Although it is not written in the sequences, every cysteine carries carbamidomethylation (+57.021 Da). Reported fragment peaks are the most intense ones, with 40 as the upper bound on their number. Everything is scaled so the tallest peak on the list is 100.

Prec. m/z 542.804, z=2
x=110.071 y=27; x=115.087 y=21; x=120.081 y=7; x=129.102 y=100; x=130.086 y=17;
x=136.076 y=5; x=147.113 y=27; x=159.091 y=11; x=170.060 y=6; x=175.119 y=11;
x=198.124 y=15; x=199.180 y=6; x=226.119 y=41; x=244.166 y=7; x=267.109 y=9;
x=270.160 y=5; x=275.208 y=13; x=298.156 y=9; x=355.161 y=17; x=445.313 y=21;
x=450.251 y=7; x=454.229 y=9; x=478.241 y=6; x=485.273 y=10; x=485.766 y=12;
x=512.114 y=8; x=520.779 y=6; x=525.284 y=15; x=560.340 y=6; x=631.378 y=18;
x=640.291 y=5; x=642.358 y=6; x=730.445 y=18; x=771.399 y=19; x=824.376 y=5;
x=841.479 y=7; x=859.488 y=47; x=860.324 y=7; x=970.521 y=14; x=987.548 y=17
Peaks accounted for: {"y1-H2O": 129.102, "y1-NH3": 130.086, "y1": 147.113, "a2": 198.124, "b2": 226.119, "y2": 275.208, "b3": 355.161, "y4": 445.313, "b4": 454.229, "y9-H2O²⁺": 485.273, "y9-NH3²⁺": 485.766, "y5": 560.340, "y6": 631.378, "b6": 640.291, "y7": 730.445, "y8-H2O": 841.479, "y8": 859.488, "y9-NH3": 970.521, "y9": 987.548}
Peptide: PQEVADGLKK, probability 0.99
Modifications: none; Chemical formula: C47H81N13O16; Theoretical neutral mass: 1083.5924 Da; Intensity explained: 67%; Bond coverage: 8 of 9; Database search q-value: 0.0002; Measured neutral mass: 1083.593 Da; Cleavage: one end was not made by the enzyme; Order not fixed by the main ion series: G7-L8

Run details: The proteins underwent trypsin digestion. Fragmentation by HCD; spectra measured on Orbitrap Exploris 480.